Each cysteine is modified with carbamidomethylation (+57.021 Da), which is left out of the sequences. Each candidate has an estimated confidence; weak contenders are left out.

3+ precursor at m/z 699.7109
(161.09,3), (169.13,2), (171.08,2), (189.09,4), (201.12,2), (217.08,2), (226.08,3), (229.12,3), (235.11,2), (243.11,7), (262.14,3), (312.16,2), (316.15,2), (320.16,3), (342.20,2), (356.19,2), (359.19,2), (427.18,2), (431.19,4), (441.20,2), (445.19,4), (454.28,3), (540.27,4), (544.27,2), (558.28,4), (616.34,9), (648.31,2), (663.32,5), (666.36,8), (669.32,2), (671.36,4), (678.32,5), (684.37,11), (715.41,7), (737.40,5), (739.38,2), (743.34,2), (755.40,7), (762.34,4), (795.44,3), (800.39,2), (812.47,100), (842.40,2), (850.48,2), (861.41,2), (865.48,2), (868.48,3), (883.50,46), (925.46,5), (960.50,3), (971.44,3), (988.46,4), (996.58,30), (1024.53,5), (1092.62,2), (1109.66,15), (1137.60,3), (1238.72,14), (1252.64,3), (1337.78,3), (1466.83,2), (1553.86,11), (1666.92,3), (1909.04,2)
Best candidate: STNQLSEVELLAPVTRPDK
Confidence in the match: 99%
Modifications: none; Molecular formula: C90H153N25O32; Precursor error: -0.2 ppm; Neutral mass: 2096.111 Da; Stretches of unproven order: S1-T2, N3-Q4, T15-R16, D18-K19
Assigned peaks:
mz,ion
161.09,a2
171.08,b2-H2O
189.09,b2
201.12,internal LS
217.08,internal SE
229.12,internal EV
243.11,internal NQ
262.14,y2
316.15,internal SEV
342.20,internal VEL
356.19,internal NQL
359.19,y3
431.19,b4
445.19,internal SEVE
454.28,internal PVTR
544.27,b5
616.34,y5
666.36,internal PVTRPD
715.41,y6
795.44,y7-NH3
812.47,y7
842.40,b8-NH3
865.48,y8-H2O
883.50,y8
971.44,b9-NH3
988.46,b9
996.58,y9
1092.62,y10-NH3
1109.66,y10
1238.72,y11
1337.78,y12
1466.83,y13
1553.86,y14
1666.92,y15
1909.04,y17

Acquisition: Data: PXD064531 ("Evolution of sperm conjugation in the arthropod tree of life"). Experimental condition: organism: Cuerna striata; material: spermatostyles (pooled from several males); extract: SDS-PAGE gel slice, in-gel tryptic digest; fraction: gel slice 3. Proteolysis: trypsin. Measurements were performed with Orbitrap Fusion Lumos as the instrument.